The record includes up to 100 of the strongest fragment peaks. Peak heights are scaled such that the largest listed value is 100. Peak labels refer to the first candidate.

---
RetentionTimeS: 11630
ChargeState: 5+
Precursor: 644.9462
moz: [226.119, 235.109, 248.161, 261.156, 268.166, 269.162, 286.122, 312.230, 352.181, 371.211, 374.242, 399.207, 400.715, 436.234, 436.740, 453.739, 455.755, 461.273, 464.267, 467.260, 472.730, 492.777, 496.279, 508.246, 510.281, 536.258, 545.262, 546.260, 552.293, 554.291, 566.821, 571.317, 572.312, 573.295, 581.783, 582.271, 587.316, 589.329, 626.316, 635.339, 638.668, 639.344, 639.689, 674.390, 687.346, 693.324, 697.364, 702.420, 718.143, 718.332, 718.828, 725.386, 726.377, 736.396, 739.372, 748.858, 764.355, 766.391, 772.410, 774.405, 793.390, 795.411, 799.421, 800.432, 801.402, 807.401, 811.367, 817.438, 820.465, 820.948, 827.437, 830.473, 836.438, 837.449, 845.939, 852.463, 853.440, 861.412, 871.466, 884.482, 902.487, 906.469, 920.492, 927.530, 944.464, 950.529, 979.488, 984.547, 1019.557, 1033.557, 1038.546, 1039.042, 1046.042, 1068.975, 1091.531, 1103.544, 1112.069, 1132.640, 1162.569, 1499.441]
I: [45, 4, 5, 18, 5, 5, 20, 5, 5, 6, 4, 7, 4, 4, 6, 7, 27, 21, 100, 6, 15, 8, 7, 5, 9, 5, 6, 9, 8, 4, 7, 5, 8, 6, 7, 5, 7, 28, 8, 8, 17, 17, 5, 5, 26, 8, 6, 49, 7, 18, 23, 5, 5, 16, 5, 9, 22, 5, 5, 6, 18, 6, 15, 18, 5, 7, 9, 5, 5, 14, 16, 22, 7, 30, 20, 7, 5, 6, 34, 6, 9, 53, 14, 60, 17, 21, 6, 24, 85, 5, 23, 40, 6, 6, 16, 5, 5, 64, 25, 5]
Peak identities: internal-PQ = 226.119 | y2 = 261.156 | internal-LPG = 268.166 | internal-PGM = 286.122 | y3 = 374.242 | internal-LPGM = 399.207 | b9 2+ = 453.739 | y8-NH3 2+ = 455.755 | y4 = 461.273 | y8 2+ = 464.267 | internal-PQLQ = 467.260 | b10 2+ = 510.281 | internal-PQLQS = 554.291 | b11 2+ = 566.821 | y5-H2O = 571.317 | y5-NH3 = 572.312 | y5 = 589.329 | y6 = 702.420 | y13-H2O 2+ = 736.396 | y22 3+ = 772.410 | b8 = 793.390 | y15 2+ = 817.438 | y7 = 830.473 | y16 2+ = 845.939 | y17 2+ = 902.487 | b9 = 906.469 | y8 = 927.530 | b10 = 1019.557 | b21 2+ = 1038.546 | b21 2+ iso1 = 1039.042 | b22 2+ = 1112.069 | b11 = 1132.640
Top candidate: VGEGEHAILLLPGMLGSGKTDFAPQLQSLNK - confident
Mods: none
Mass error: -0.5 ppm
Matched intensity: 54%
Bonds covered: 16 of 30
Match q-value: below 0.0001
Protein match: Serine hydrolase BPHL (Bphl, Q8R164)
Organism: Mus musculus

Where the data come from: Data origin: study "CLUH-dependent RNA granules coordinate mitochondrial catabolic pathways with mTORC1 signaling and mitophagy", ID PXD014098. Derived from Mus musculus. Protein cleavage by trypsin. Acquisition: HCD on Q Exactive.